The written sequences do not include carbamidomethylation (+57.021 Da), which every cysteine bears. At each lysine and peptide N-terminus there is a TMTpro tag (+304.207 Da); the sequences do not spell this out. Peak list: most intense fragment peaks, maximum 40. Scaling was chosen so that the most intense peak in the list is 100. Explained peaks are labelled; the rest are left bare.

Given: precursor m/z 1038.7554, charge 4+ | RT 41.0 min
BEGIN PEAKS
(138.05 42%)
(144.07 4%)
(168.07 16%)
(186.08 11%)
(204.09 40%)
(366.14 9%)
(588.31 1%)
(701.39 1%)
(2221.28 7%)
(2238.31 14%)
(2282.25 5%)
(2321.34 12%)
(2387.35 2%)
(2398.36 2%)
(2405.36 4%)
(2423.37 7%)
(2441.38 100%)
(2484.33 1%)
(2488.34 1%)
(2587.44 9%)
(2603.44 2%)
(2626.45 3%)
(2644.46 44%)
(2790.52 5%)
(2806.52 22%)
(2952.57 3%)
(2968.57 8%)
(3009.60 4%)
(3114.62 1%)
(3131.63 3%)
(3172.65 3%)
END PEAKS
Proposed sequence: no peptide assigned
Measured neutral mass: 4150.992 Da

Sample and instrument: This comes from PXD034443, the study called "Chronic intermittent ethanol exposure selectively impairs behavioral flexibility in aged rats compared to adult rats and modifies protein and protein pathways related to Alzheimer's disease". Species: Rattus norvegicus. Sample conditions: material: hippocampus; time: aged (70 weeks old at start); tmt mix: ethanol gavage and water gavage rats; fraction: 9. Protease: trypsin. Analysis was carried out on Q Exactive HF.